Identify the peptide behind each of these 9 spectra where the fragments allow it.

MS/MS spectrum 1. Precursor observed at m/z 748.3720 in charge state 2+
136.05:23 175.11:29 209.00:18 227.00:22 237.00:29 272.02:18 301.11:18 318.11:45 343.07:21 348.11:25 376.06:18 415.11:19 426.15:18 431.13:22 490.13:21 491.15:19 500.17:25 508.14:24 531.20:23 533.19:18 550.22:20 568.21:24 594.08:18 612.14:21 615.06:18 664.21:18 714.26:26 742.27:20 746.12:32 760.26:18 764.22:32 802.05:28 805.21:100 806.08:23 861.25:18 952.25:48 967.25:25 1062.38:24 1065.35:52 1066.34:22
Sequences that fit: {"FGIIIFPGSNC(cam)DR": "90%"}
Modifications: carbamidomethylation on C11
Observed mass: 1494.729 Da
Matched peaks:
- y(1)+, 175.11
- y(7)+, 805.21
- y(8)+, 952.25
- y(9)+, 1065.35
- y(9)++, 533.19
- b(3)+, 318.11
- b(4)+, 431.13
- y(2)-H2O+, 272.02
- y(7)+ 13C, 806.08
- y(9)+ 13C, 1066.34

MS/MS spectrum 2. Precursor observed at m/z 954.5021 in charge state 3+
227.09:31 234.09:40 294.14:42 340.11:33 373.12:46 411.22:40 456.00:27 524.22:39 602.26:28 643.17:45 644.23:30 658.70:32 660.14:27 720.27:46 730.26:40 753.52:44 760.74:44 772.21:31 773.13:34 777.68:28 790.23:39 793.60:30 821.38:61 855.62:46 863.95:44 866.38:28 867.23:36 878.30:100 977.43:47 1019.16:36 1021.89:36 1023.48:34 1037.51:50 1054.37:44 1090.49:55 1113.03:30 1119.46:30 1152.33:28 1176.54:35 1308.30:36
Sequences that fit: {"QDFSQAISEINQPTLVLVGSQASTISK": "90%"}
Modifications: none
Observed mass: 2860.484 Da
Matched peaks:
- y(2)+, 234.09
- y(8)+, 821.38
- y(8)++, 411.22
- y(9)+, 878.30
- y(10)+, 977.43
- y(11)+, 1090.49
- b(7)+, 790.23
- b(10)+, 1119.46
- b(13)++, 730.26
- b(6)-NH3+, 660.14

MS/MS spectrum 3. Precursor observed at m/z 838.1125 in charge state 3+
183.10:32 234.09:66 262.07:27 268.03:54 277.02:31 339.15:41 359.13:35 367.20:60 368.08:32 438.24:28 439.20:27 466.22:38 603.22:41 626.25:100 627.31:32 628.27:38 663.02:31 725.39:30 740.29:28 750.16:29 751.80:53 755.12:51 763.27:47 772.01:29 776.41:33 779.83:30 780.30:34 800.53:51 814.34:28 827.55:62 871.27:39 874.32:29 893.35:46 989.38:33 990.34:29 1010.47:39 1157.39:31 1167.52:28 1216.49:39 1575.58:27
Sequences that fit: {"NFPLGVVPINSASNIDYSHLQVK": "90%"}
Modifications: none
Observed mass: 2511.316 Da
Matched peaks:
- y(7)+, 874.32
- y(7)++, 438.24
- y(8)+, 989.38
- y(10)+, 1216.49
- y(14)+, 1575.58
- y(16)++, 893.35
- b(2)+, 262.07
- b(3)+, 359.13
- b(6)+, 628.27
- a(2)+, 234.09

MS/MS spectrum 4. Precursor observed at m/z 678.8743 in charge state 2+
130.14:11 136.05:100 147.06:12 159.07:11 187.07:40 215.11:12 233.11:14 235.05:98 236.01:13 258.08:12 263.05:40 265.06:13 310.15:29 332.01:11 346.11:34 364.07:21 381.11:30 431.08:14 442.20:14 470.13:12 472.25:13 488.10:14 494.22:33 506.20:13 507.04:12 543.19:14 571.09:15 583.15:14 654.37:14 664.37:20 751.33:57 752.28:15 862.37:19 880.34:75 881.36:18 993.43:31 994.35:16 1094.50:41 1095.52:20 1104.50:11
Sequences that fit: {"VYTIESGILAYK": "99%"}
Modifications: none
Observed mass: 1355.734 Da
Matched peaks:
- y(1)+, 147.06
- y(2)+, 310.15
- y(3)+, 381.11
- y(4)+, 494.22
- y(6)+, 664.37
- y(7)+, 751.33
- y(8)+, 880.34
- y(9)+, 993.43
- y(10)+, 1094.50
- b(2)+, 263.05
- b(3)+, 364.07
- y(8)-H2O+, 862.37
- b(3)-H2O+, 346.11
- a(2)+, 235.05
- Y immonium, 136.05
- y(7)+ 13C, 752.28
- y(8)+ 13C, 881.36
- y(9)+ 13C, 994.35
- y(10)+ 13C, 1095.52

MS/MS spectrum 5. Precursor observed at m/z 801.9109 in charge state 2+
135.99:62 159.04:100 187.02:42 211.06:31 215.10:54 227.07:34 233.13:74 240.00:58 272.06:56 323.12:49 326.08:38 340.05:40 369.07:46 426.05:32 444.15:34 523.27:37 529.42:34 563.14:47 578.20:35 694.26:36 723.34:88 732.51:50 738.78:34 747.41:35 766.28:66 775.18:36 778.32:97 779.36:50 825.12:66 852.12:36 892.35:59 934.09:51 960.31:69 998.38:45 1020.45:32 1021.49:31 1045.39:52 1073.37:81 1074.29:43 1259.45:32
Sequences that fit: {"(pyro)-QQELTEISQVAFAR": "90%"}
Modifications: cyclisation to pyroglutamate on the N-terminus
Observed mass: 1601.807 Da
Matched peaks:
- y(5)+, 563.14
- y(7)+, 778.32
- y(9)+, 1020.45
- b(2)+, 240.00
- b(3)+, 369.07
- b(6)-H2O+, 694.26
- y(7)+ 13C, 779.36

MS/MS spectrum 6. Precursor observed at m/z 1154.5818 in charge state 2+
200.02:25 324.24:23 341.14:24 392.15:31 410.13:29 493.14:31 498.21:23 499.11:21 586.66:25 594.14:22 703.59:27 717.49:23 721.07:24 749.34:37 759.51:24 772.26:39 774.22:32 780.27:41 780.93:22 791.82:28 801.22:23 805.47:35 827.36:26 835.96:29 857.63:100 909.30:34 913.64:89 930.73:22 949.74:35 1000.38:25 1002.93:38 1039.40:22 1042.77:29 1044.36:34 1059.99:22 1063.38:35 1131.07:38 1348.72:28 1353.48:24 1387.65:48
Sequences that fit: {"QVIQDATAQYQSPELNIAYR": "60%"}
Observed mass: 2307.149 Da
Matched peaks:
- y(6)+, 749.34
- y(11)+, 1353.48
- b(3)+, 341.14
- b(8)+, 827.36
- b(3)-NH3+, 324.24
- a(2)+, 200.02

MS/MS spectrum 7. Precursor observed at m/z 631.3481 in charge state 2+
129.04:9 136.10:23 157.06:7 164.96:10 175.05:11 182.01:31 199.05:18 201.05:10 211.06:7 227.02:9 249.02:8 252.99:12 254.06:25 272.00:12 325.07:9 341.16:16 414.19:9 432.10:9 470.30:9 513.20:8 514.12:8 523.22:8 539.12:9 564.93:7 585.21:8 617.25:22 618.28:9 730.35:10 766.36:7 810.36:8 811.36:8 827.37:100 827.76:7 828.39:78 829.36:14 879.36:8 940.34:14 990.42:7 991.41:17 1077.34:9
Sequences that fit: {"ASLYPLNAGSIR": "99%"}
Modifications: none
Observed mass: 1260.682 Da
Matched peaks:
- y(1)+, 175.05
- y(4)+, 432.10
- y(6)+, 617.25
- y(7)+, 730.35
- y(8)+, 827.37
- y(9)+, 990.42
- b(3)+, 272.00
- y(1)-H2O+, 157.06
- y(8)-NH3+, 810.36
- b(3)-H2O+, 254.06
- y(4)-H2O+ or y(8)++, 414.19
- Y immonium, 136.10
- y(6)+ 13C, 618.28

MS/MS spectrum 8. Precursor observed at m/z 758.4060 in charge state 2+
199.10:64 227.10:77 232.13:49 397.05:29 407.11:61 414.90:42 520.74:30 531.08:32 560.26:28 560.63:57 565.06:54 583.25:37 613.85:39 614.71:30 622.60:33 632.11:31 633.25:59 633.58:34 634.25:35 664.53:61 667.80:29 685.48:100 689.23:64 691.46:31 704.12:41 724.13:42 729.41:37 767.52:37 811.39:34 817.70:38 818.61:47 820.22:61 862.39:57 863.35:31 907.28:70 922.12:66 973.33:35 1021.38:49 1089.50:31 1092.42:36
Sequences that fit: {"IIAEVQGTAPEPYK": "90%"}
Modifications: none
Observed mass: 1514.797 Da
Matched peaks:
- y(3)+, 407.11
- y(5)+, 633.25
- y(8)+, 862.39
- y(10)+, 1089.50
- b(2)+, 227.10
- a(2)+, 199.10
- y(8)+ 13C, 863.35

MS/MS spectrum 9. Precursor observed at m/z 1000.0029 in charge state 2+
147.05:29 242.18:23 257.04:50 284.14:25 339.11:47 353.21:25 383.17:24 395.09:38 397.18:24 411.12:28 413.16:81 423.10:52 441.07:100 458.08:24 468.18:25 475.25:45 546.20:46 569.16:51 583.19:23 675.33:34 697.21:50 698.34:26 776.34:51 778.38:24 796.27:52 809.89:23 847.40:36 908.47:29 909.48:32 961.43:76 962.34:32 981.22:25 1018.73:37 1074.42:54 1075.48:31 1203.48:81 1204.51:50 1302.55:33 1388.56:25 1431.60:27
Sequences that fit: {"(pyro)-QDTIQQVEINATEAGSLAK": "99%"}
Modifications: cyclisation to pyroglutamate on the N-terminus
Observed mass: 1997.991 Da
Matched peaks:
- y(1)+, 147.05
- y(5)+, 475.25
- y(6)+, 546.20
- y(7)+, 675.33
- y(8)+, 776.34
- y(9)+, 847.40
- y(10)+, 961.43
- y(11)+, 1074.42
- y(12)+, 1203.48
- y(13)+, 1302.55
- b(4)+, 441.07
- b(5)+, 569.16
- b(6)+, 697.21
- b(7)+, 796.27
- y(5)-NH3+, 458.08
- b(4)-H2O+, 423.10
- b(7)-H2O+, 778.38
- a(4)+, 413.16
- b(6)+ 13C, 698.34
- y(10)+ 13C, 962.34
- y(11)+ 13C, 1075.48
- y(12)+ 13C, 1204.51

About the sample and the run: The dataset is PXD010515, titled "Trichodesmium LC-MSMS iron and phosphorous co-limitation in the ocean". The biological material was derived from Trichodesmium erythraeum IMS101. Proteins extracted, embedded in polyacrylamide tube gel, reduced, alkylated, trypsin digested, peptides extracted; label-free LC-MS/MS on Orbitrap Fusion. Protease for the digest: trypsin. Run on Orbitrap Fusion. Fragment m/z values are accurate only to about 0.5.